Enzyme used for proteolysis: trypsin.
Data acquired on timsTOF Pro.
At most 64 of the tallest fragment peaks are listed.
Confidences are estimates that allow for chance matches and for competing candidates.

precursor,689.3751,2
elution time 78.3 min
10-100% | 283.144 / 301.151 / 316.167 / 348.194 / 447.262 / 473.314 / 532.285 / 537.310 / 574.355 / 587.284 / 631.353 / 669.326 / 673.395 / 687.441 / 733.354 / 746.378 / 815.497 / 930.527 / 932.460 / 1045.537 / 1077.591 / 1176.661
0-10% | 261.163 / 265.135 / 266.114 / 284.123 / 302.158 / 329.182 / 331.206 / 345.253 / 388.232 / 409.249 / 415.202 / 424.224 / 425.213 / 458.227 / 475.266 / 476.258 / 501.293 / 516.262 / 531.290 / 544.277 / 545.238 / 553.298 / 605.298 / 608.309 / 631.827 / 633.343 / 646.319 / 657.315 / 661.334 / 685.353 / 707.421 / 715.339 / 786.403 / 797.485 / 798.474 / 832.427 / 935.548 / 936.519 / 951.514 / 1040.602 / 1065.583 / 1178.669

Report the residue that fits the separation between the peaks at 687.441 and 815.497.
Measured gap 128.056 versus residue mass 128.059: a match to glutamine (Q).

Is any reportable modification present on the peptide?
The answer is no.

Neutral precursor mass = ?
Subtract 1.00728 from the m/z and multiply the result by 2: 1376.736 Da.

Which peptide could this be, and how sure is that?
NSVFDQLTQVVK
P(correct): 99%

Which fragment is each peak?
y(3) (345.253), y(4) (473.314), y(5) (574.355), y(6) (687.441), y(7) (815.497), y(8) (930.527), y(9) (1077.591), y(10) (1176.661), b(3) (301.151), y(7)-H2O (797.485), y(7)-NH3 (798.474), b(3)-H2O (283.144), b(3)-NH3 (284.123), b(5)-H2O (545.238), internal TQV (329.182), internal DQLT (458.227)

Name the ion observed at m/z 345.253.
That's y(3) at m/z 345.253, in other words the last 3 residues (VVK), charge 1+.